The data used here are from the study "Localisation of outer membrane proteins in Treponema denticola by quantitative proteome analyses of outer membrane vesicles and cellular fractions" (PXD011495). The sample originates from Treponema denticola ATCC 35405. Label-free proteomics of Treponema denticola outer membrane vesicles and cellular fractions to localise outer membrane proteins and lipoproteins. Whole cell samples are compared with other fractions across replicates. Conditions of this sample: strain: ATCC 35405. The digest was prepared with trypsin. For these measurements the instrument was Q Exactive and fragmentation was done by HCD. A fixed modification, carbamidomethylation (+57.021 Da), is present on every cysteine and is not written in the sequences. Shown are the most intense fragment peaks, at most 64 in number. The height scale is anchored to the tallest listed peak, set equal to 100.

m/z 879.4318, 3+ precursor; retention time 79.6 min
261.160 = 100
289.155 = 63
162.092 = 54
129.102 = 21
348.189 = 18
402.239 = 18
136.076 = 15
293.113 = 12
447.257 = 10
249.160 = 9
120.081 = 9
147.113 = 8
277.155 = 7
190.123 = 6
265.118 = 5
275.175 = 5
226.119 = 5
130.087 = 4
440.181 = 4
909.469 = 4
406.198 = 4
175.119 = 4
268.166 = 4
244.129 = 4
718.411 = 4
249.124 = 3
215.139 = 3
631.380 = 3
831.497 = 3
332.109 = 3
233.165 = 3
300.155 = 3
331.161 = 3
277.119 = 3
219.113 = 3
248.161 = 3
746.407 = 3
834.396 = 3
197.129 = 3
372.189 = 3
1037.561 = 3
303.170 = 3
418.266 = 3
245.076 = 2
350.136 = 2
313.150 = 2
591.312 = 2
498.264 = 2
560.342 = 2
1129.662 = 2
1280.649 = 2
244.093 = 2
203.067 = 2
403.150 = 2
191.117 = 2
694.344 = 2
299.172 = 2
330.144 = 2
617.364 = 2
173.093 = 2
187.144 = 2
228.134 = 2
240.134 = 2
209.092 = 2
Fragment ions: immonium F = 120.081; y1-H2O+ = 129.102; y1-NH3+ = 130.087; immonium Y = 136.076; y1+ = 147.113; internal FA-CO = 191.117; internal SD = 203.067; internal FA = 219.113; internal LN = 228.134; internal NE = 244.093; y2-NH3+ = 244.129; internal DE = 245.076; internal EF-CO = 249.124; internal YL-CO = 249.160; y2+ = 261.160; internal YE-CO = 265.118; internal EF = 277.119; internal YL = 277.155; b2+ = 289.155; internal YE = 293.113; internal DAI = 300.155; y3-NH3+ = 331.161; internal SDE = 332.109; y3+ = 348.189; internal YDA = 350.136; internal NEK = 372.189; b3+ = 402.239; internal ASDE = 403.150; internal LYE = 406.198; internal YEF = 440.181; y4+ = 447.257; y5+ = 560.342; y6+ = 631.380; b5+ = 694.344; y7+ = 746.407; y8+ = 909.469; y9+ = 1037.561; y11+ = 1280.649
Peptide candidates:
#1 [+26.0157]-VYLYEFASDELNEKYDAIVSNK [85%]
PTMs: an acetaldehyde adduct on the N-terminus; Precursor mass error: +1.6 ppm; Matched intensity: 74%; Cleavages seen: 13 of 21; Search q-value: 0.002; Species: Treponema denticola; Stretches of unproven order: V1-Y2, Y4-E5, F6-L11, N12-E13